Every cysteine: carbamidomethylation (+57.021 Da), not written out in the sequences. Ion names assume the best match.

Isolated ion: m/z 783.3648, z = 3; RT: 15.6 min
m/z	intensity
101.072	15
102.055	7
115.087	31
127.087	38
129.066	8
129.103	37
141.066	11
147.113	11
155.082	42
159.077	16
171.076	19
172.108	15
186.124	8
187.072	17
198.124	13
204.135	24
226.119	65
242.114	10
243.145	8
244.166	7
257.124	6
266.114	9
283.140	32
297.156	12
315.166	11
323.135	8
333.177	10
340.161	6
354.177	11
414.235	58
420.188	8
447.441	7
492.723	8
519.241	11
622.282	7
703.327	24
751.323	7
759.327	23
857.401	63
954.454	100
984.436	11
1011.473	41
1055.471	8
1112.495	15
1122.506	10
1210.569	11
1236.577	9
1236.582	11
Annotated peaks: {"imm(Q)": 101.07, "imm(E)": 102.06, "int(PG-CO)": 127.09, "int(GA)": 129.07, "y1-H2O": 129.10, "y1": 147.11, "int(PG)": 155.08, "a2": 159.08, "y2-H2O": 186.12, "b2": 187.07, "int(PQ-CO)": 198.12, "y2": 204.14, "int(PQ)": 226.12, "int(GPS)": 242.11, "int(NK)": 243.15, "int(GAAG)": 257.12, "int(GPQ)": 283.14, "int(PGAA)": 297.16, "y3-H2O": 315.17, "y3": 333.18, "int(GPQG)": 340.16, "int(AGPQ)": 354.18, "b11++": 492.72, "y5": 519.24, "y7": 703.33, "b8": 759.33, "y9": 857.40, "y10": 954.45, "b11": 984.44, "y11": 1011.47, "b12": 1055.47, "b13": 1112.50, "y12-NH3": 1122.51, "y13": 1236.58}
Proposed sequence: GESGNKGEPGAAGPQGPPGPSGEEGK
Reliability: firm
Alternatives: none found
Mods: none | Theoretical neutral mass: 2347.0676 Da | Mass error: +2.1 ppm | Backbone bonds with an ion: 13 of 25 | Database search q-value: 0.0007 | Protein match: Collagen type I alpha 2 chain (COL1A2, F6RTI8) | Residues: 353-378 | Organism: Equus caballus | Neutral mass: 2347.073 Da

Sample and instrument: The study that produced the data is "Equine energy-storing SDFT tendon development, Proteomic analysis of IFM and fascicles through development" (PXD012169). The sample was obtained from Equus caballus. Experimental condition: material: superficial digital flexor tendon interfascicular matrix; time: 1-2 years. The digest was prepared with trypsin. Measured on Q Exactive.